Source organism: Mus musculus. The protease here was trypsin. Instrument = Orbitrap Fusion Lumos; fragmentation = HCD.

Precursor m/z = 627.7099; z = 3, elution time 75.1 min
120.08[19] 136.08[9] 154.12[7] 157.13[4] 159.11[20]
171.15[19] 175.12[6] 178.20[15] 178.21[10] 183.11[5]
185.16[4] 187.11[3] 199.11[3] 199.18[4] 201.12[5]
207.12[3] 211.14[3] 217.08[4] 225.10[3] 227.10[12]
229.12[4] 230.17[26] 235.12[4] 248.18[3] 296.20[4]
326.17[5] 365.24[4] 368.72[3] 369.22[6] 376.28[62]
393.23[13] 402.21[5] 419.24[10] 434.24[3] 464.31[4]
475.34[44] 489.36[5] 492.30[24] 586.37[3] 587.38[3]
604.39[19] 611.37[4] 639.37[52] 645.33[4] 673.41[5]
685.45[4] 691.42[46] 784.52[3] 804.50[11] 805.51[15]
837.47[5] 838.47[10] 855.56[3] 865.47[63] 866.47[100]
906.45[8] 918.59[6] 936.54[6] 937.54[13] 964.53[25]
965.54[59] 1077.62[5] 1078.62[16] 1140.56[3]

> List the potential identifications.
(tmt)-YVFPEVLLSEVK(tmt) [99%]

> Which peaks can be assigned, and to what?
- imm F, 120.08
- imm Y, 136.08
- int. LS-H2O, 183.11
- int. PE-CO, 199.11
- int. LS, 201.12
- int. SE, 217.08
- int. PE, 227.10
- int. EV, 229.12
- cleaved tag, 230.17
- int. PEV, 326.17
- a1, 365.24
- y1, 376.28
- b1, 393.23
- a2, 464.31
- y2, 475.34
- b2, 492.30
- y3-H2O, 586.37
- y3, 604.39
- a3, 611.37
- b3, 639.37
- y4-H2O, 673.41
- y4, 691.42
- y5, 804.50
- a5, 837.47
- b5, 865.47
- a6, 936.54
- b6, 964.53
- b7, 1077.62